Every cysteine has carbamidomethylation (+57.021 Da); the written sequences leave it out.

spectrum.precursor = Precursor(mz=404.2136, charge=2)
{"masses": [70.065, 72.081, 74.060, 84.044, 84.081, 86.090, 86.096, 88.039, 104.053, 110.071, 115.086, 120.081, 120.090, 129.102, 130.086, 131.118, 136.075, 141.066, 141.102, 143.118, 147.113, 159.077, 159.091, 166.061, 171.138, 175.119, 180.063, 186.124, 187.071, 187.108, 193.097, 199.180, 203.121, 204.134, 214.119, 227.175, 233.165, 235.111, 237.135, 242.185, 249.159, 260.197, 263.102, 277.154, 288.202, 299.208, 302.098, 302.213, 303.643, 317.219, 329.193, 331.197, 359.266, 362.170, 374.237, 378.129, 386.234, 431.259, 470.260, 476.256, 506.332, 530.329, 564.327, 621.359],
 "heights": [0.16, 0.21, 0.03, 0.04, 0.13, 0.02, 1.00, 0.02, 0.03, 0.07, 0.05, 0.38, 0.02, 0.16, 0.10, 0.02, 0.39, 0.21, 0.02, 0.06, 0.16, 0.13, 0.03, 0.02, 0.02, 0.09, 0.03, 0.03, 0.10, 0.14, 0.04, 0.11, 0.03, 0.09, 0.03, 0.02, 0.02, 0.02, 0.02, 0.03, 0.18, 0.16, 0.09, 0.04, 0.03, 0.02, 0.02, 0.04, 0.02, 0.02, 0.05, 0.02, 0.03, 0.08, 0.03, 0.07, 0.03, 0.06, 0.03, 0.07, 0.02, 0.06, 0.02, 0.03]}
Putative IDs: {"ADDFVLK": "99%"}
Chemical formula: C37H58N8O12
Share of listed intensity explained: 53%
Cleavages seen: 5 of 6
Protein's organism: Homo sapiens
Measured neutral mass: 806.413 Da
Order not shown by the fragments: A1-D2
Fragment annotation: 147.113 = y1 | 260.197 = y2 | 359.266 = y3 | 506.332 = y4 | 621.359 = y5 | 187.071 = b2 | 302.098 = b3 | 129.102 = y1-H2O | 130.086 = y1-NH3 | 242.185 = y2-H2O | 159.077 = a2 | 263.102 = internal DF | 362.170 = internal DFV | 378.129 = internal DDF | 72.081 = Imm-V | 84.081 = Imm-K-NH3 | 86.096 = Imm-L/I | 88.039 = Imm-D | 120.081 = Imm-F

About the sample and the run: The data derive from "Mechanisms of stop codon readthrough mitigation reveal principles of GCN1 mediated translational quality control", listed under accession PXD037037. Species listed for the study: Caenorhabditis elegans and Homo sapiens. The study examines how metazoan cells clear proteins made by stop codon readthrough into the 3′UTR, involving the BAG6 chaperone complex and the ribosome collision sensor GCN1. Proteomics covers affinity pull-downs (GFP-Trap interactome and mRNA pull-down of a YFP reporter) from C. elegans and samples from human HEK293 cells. The proteins underwent trypsin digestion. These are HCD spectra acquired on Q Exactive HF.